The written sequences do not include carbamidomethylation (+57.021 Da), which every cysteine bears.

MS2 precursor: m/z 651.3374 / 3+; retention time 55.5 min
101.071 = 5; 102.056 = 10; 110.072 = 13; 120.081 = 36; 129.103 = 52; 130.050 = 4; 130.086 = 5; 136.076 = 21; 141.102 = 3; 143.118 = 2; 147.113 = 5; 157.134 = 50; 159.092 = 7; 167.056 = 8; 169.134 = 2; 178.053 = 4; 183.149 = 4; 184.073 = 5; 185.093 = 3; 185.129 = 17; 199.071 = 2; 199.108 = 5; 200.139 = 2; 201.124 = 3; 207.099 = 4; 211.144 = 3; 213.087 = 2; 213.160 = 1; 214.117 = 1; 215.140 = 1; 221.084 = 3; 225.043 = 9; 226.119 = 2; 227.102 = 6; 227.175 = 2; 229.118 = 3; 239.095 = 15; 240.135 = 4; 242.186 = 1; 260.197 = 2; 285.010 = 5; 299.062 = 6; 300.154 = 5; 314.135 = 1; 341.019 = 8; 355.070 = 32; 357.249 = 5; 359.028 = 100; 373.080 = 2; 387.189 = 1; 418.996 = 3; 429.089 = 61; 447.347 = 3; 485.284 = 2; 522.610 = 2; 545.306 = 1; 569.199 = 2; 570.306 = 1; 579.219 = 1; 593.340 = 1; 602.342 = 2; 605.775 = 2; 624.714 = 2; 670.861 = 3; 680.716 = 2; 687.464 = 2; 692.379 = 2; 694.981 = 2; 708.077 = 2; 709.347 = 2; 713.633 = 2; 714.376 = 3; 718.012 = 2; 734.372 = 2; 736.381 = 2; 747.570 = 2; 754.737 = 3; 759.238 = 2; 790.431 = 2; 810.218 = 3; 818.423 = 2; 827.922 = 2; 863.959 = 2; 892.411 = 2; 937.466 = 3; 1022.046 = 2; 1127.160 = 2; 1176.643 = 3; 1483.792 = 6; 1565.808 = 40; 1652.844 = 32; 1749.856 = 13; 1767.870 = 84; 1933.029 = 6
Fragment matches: y14+ = 1767.870; y1-H2O+ = 129.103; a2+ = 157.134; y12+ = 1565.808; y13+ = 1652.844; Imm-Y = 136.076; b2+ = 185.129; y14-H2O+ = 1749.856; Imm-E = 102.056; Imm-W = 159.092; b3+ = 300.154; y1+ = 147.113; y3+ = 357.249; y1-NH3+ = 130.086; y9+ = 1176.643; y2+ = 260.197; b4+ = 387.189; int(SPE) = 314.135; y2-H2O+ = 242.186
Leading candidate: AIDSPEYTWVRYNPLK
Estimated probability: 90%
Alternatives: n/a
PTMs: none | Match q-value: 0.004 | From protein: Gastrokine-2 (Gkn2, Q9CQS6) | Protein positions: 109-124 | Taxon: Mus musculus | Precursor neutral mass: 1950.990 Da

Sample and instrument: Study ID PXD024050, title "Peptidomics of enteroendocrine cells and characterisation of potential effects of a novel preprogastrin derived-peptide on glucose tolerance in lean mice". The sample was taken from Mus musculus. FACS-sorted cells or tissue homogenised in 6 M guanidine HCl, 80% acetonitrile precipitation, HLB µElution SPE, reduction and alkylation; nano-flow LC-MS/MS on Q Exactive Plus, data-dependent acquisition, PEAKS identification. The workflow contained no protease digestion step.